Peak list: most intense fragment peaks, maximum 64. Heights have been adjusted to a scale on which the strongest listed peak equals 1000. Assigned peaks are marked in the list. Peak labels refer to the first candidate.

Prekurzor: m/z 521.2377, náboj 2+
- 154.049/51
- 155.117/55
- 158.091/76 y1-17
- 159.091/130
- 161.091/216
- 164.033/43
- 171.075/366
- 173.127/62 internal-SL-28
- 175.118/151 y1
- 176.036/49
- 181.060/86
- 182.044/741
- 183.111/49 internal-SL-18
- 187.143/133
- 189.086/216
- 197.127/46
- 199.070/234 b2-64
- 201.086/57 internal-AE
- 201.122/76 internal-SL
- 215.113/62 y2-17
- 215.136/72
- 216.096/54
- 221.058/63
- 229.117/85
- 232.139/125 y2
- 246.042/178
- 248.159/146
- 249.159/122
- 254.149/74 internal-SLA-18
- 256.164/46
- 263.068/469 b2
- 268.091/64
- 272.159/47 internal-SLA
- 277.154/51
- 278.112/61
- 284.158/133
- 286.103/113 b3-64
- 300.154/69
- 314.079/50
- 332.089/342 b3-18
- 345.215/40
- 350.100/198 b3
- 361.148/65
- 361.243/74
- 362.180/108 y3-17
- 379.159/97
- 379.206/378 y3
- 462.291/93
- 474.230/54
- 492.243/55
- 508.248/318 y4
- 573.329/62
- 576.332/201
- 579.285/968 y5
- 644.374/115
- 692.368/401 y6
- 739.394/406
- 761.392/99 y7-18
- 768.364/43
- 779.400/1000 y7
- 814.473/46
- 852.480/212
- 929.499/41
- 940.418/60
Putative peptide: DM[+15.9949]SLAEFGR
Estimated confidence: almost certain
Molecular formula: C43H68N12O16S
Calculated mass: 1040.4597 Da
Error: +1.1 ppm
Share of listed intensity explained: 52%
Cleavages seen: 7 of 8
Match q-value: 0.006
Observed mass: 1040.461 Da

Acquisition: Protease: trypsin. The data come from Q Exactive.